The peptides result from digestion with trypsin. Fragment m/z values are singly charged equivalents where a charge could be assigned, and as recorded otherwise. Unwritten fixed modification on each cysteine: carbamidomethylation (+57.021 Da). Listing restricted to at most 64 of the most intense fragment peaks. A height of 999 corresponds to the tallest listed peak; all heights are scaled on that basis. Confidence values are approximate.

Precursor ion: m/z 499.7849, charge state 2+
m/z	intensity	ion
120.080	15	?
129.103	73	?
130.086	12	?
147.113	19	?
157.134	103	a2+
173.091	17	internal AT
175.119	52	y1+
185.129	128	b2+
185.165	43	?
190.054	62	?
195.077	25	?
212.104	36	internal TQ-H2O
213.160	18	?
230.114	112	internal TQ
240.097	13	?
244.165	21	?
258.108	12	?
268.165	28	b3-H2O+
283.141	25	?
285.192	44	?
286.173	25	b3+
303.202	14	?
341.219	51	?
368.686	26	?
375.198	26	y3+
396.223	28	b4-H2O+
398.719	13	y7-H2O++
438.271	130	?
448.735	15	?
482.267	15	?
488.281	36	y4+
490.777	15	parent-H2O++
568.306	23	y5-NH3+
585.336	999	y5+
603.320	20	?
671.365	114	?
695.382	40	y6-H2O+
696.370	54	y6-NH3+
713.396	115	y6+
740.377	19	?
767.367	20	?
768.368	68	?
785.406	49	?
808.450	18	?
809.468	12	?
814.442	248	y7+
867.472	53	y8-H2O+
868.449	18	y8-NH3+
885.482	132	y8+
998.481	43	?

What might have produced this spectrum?
* LATQPLAER (confidence 99%)

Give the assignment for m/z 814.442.
m/z 814.442: y7+, the last 7 residues (TQPLAER), charge 1+.